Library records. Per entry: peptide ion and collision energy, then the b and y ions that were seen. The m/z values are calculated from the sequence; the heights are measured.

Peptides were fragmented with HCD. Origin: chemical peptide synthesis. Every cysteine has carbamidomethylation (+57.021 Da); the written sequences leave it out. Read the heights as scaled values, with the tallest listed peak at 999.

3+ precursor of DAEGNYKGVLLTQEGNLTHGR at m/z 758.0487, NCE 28
175.12 | 118 <y1>
187.07 | 294 <b2>
232.14 | 206 <y2>
235.63 | 29 <y4^2>
292.17 | 59 <y5^2>
316.11 | 118 <b3>
369.20 | 264 <y3>
377.70 | 147 <y7^2>
442.22 | 59 <y8^2>
467.72 | 59 <b9^2>
470.25 | 382 <y4>
487.18 | 59 <b5>
506.25 | 118 <y9^2>
524.26 | 118 <b10^2>
556.78 | 353 <y10^2>
580.80 | 59 <b11^2>
583.33 | 206 <y5>
613.32 | 176 <y11^2>
631.32 | 147 <b12^2>
650.24 | 147 <b6>
669.86 | 88 <y12^2>
695.35 | 59 <b13^2>
697.37 | 176 <y6>
719.39 | 59 <y13^2>
747.90 | 147 <y14^2>
754.40 | 999 <y7>
759.88 | 59 <b14^2>
811.95 | 176 <y15^2>
835.36 | 88 <b8>
883.44 | 881 <y8>
893.48 | 88 <y16^2>
901.95 | 88 <b17^2>
934.43 | 470 <b9>
950.51 | 59 <y17^2>
979.02 | 294 <y18^2>
1011.50 | 529 <y9>
1043.54 | 206 <y19^2>
1047.51 | 529 <b10>
1112.54 | 529 <y10>
1160.59 | 235 <b11>
1225.63 | 118 <y11>
1261.64 | 118 <b12>
1338.71 | 59 <y12>
1494.80 | 29 <y14>
1518.74 | 29 <b14>

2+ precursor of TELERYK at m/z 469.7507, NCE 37
147.11 | 110 <y1>
231.10 | 410 <b2>
310.18 | 40 <y2>
466.28 | 180 <y3>
595.32 | 360 <y4>
708.40 | 999 <y5>
837.45 | 210 <y6>

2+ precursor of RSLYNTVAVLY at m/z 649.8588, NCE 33
182.08 | 260 <y1>
295.17 | 370 <y2>
317.67 | 10 <b5^2>
357.22 | 10 <b3>
368.19 | 230 <b6^2>
394.23 | 10 <y3>
417.73 | 260 <b7^2>
453.25 | 170 <b8^2>
520.29 | 20 <b4>
634.33 | 70 <b5>
735.38 | 400 <b6>
834.45 | 230 <b7>
905.48 | 999 <b8>
1004.55 | 909 <b9>
1117.64 | 110 <b10>

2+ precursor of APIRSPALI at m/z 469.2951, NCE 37
132.10 | 370 <y1>
169.10 | 90 <b2>
245.19 | 210 <y2>
263.16 | 20 <b5^2>
282.18 | 30 <b3>
311.69 | 160 <b6^2>
347.21 | 30 <b7^2>
438.28 | 130 <b4>
525.31 | 180 <b5>
622.37 | 330 <b6>
656.41 | 90 <y6>
693.40 | 999 <b7>
769.49 | 130 <y7>
806.49 | 280 <b8>
866.55 | 70 <y8>

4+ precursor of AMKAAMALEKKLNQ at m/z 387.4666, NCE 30
147.08 | 999 <y1>
203.08 | 360 <b2>
237.13 | 80 <b5^2>
261.12 | 190 <y2>
302.65 | 40 <b6^2>
315.70 | 50 <y5^2>
331.18 | 170 <b3>
380.22 | 110 <y6^2>
402.22 | 490 <b4>
436.76 | 390 <y7^2>
448.93 | 140 <y12^3>
472.28 | 869 <y8^2>
473.25 | 799 <b5>
492.61 | 100 <y13^3>
502.30 | 270 <y4>
537.80 | 360 <y9^2>
573.32 | 170 <y10^2>
587.33 | 70 <b11^2>
604.29 | 260 <b6>
608.84 | 749 <y11^2>
630.39 | 569 <y5>
672.89 | 260 <y12^2>
675.33 | 70 <b7>
759.44 | 559 <y6>
872.52 | 190 <y7>
943.56 | 150 <y8>
1074.60 | 50 <y9>

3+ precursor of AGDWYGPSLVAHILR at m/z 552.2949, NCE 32
129.07 | 110 <b2>
175.12 | 80 <y1>
244.09 | 220 <b3>
269.68 | 20 <y4^2>
288.20 | 70 <y2>
305.20 | 30 <y5^2>
354.73 | 40 <y6^2>
401.29 | 110 <y3>
411.27 | 70 <y7^2>
430.17 | 100 <b4>
454.79 | 60 <y8^2>
503.31 | 529 <y9^2>
531.82 | 999 <y10^2>
538.35 | 250 <y4>
593.24 | 60 <b5>
609.38 | 659 <y5>
613.36 | 480 <y11^2>
706.40 | 40 <y12^2>
708.45 | 549 <y6>
763.91 | 10 <y13^2>
792.42 | 30 <y14^2>
821.54 | 180 <y7>
908.57 | 240 <y8>
1005.62 | 120 <y9>
1062.64 | 210 <y10>
1225.71 | 40 <y11>

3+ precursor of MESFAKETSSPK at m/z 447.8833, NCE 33
147.11 | 230 <y1>
244.17 | 999 <y2>
261.09 | 320 <b2>
331.20 | 210 <y3>
348.12 | 50 <b3>
388.71 | 160 <y7^2>
412.19 | 140 <b7^2>
418.23 | 150 <y4>
424.23 | 280 <y8^2>
497.76 | 330 <y9^2>
519.28 | 410 <y5>
541.28 | 879 <y10^2>
605.80 | 559 <y11^2>
648.32 | 729 <y6>
776.41 | 490 <y7>
847.45 | 539 <y8>
994.52 | 90 <y9>

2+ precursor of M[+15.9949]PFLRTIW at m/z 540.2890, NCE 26
205.10 | 999 <y1>
245.10 | 296 <b2>
318.18 | 74 <y2>
381.70 | 185 <b6^2>
392.16 | 222 <b3>
418.24 | 74 <y6^2>
438.24 | 518 <b7^2>
466.77 | 444 <y7^2>
575.33 | 370 <y4>
661.35 | 74 <b5>
688.41 | 555 <y5>
762.40 | 185 <b6>
835.48 | 814 <y6>
875.48 | 666 <b7>
932.54 | 629 <y7>

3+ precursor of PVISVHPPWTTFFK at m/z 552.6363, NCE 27
147.11 | 60 <y1>
197.13 | 270 <b2>
294.18 | 40 <y2>
310.21 | 30 <b3>
317.19 | 90 <b6^2>
365.72 | 20 <b7^2>
397.24 | 30 <b4>
463.74 | 50 <y7^2>
496.31 | 30 <b5>
512.27 | 679 <y8^2>
580.80 | 100 <y9^2>
630.33 | 20 <y10^2>
633.37 | 150 <b6>
643.34 | 20 <y5>
673.85 | 190 <y11^2>
730.39 | 999 <y12^2>
779.92 | 330 <y13^2>
829.42 | 30 <y6>
926.48 | 100 <y7>
1023.53 | 370 <y8>
1160.59 | 30 <y9>

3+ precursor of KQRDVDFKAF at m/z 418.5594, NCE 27
166.09 | 999 <y1>
207.13 | 18 <b3^2>
237.12 | 268 <y2>
264.65 | 196 <b4^2>
314.18 | 36 <b5^2>
365.22 | 125 <y3>
371.70 | 178 <b6^2>
445.23 | 232 <b7^2>
499.26 | 107 <y8^2>
509.28 | 392 <b8^2>
512.29 | 161 <y4>
528.29 | 89 <b4>
544.80 | 500 <b9^2>
563.29 | 606 <y9^2>
627.31 | 107 <y5>
726.38 | 125 <y6>
742.38 | 196 <b6>
841.41 | 18 <y7>
889.45 | 357 <b7>

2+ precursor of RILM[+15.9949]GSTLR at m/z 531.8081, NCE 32
175.12 | 999 <y1>
270.19 | 53 <b2>
288.20 | 96 <y2>
337.69 | 32 <b6^2>
383.28 | 85 <b3>
389.25 | 32 <y3>
444.75 | 32 <b8^2>
453.76 | 74 <y8^2>
476.28 | 32 <y4>
530.31 | 53 <b4>
533.30 | 138 <y5>
587.33 | 53 <b5>
674.37 | 106 <b6>
680.34 | 42 <y6>
775.41 | 255 <b7>
793.42 | 96 <y7>
888.50 | 276 <b8>
906.51 | 234 <y8>

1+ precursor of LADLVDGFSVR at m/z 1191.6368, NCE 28
175.12 | 100 <y1>
274.19 | 20 <y2>
300.16 | 20 <b3>
413.24 | 20 <b4>
508.29 | 10 <y4>
512.31 | 10 <b5>
565.31 | 999 <y5>
680.34 | 20 <y6>
684.36 | 10 <b7>
831.42 | 20 <b8>
892.49 | 430 <y8>
1007.52 | 40 <y9>

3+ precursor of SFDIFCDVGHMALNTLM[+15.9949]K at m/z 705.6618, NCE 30
147.11 | 122 <y1>
235.11 | 530 <b2>
294.15 | 285 <y2>
350.13 | 999 <b3>
407.23 | 61 <y3>
463.22 | 82 <b4>
508.28 | 20 <y4>
537.78 | 41 <y9^2>
566.29 | 20 <y10^2>
615.82 | 82 <y11^2>
622.32 | 102 <y5>
673.33 | 82 <y12^2>
735.41 | 82 <y6>
753.35 | 245 <y13^2>
806.44 | 143 <y7>
826.88 | 734 <y14^2>
883.43 | 163 <y15^2>
937.48 | 143 <y8>
940.94 | 449 <y16^2>
1074.54 | 61 <y9>
1131.56 | 143 <y10>
1230.63 | 20 <y11>
1345.66 | 20 <y12>